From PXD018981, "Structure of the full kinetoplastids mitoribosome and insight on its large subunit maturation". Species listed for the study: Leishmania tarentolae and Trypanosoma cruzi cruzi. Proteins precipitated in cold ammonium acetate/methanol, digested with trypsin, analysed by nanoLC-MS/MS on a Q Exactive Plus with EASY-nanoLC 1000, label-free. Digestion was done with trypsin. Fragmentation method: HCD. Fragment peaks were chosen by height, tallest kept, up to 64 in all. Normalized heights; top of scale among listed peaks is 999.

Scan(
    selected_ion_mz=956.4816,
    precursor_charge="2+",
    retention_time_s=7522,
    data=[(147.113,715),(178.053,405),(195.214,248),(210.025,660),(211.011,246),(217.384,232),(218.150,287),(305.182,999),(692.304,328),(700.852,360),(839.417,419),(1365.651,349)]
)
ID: IVERPEDFTFMLESAK
P(correct): 0.90
Chemical formula: C86H134N20O27S | Precursor error: +2.0 ppm | Matched intensity: 45% | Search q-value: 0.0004 | Source protein: Methylcrotonoyl-coa carboxylase biotinylated subunitprotein-like protein (LtaPh_3136200, A0A640KPA4) | Residues: 226-241 | Organism: Leishmania tarentolae | Neutral mass: 1910.949 Da
Annotation:
147.113	y1+
218.150	y2+
305.182	y3+
1365.651	b11+